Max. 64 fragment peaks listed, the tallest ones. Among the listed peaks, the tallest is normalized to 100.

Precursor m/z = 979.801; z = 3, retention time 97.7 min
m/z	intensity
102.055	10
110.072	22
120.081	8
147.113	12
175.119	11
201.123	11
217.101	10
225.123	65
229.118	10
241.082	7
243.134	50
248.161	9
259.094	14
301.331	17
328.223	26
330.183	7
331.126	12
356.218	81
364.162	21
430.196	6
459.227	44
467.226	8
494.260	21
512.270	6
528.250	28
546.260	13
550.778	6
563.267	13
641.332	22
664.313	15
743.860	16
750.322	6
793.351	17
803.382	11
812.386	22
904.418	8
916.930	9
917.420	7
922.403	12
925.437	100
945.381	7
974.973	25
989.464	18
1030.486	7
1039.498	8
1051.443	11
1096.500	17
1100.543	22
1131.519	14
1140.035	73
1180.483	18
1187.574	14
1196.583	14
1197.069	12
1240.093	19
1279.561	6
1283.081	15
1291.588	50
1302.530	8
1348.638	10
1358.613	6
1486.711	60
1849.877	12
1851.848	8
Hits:
#1 [+42.0106]-SLICSISNEVPEHPCVSPVSNHVYER [firm, 99%]
Modified residues: acetylation on the N-terminus; Monoisotopic mass: 2936.3797 Da; Protein: Pre-mRNA-processing factor 19 (Prpf19, Q99KP6); Organism: Mus musculus
Ion assignments: 102.055 is a1; 110.072 is imm(H); 175.119 is y1; 201.123 is internal SI; 217.101 is internal IC; 225.123 is b2-18; 229.118 is internal EV; 243.134 is b2; 328.223 is a3; 330.183 is internal LIC; 331.126 is internal SNE; 356.218 is b3; 364.162 is internal PEH; 430.196 is internal SNEV; 459.227 is b4; 467.226 is y3; 528.250 is b5-18; 546.260 is b5; 550.778 is y9^2; 641.332 is b6-18; 743.860 is y13^2; 803.382 is y14-18^2; 812.386 is y14^2; 904.418 is y7; 916.930 is y16-17^2; 925.437 is y16^2; 974.973 is y17^2; 989.464 is b9; 1030.486 is y18-18^2; 1039.498 is y18^2; 1096.500 is y19^2; 1100.543 is y9; 1131.519 is y20-17^2; 1140.035 is y20^2; 1187.574 is y10; 1196.583 is y21^2; 1240.093 is y22^2; 1283.081 is y23-17^2; 1291.588 is y23^2; 1486.711 is y13; 1849.877 is y16

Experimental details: The sample was prepared from Mus musculus. Recorded for this sample: strain: C57BL/10J; extract: SDS lysate, MED FASP LysC and trypsin digest. Proteins were subjected to digestion with trypsin. Fragment spectra were generated by HCD and measured on Q Exactive HF.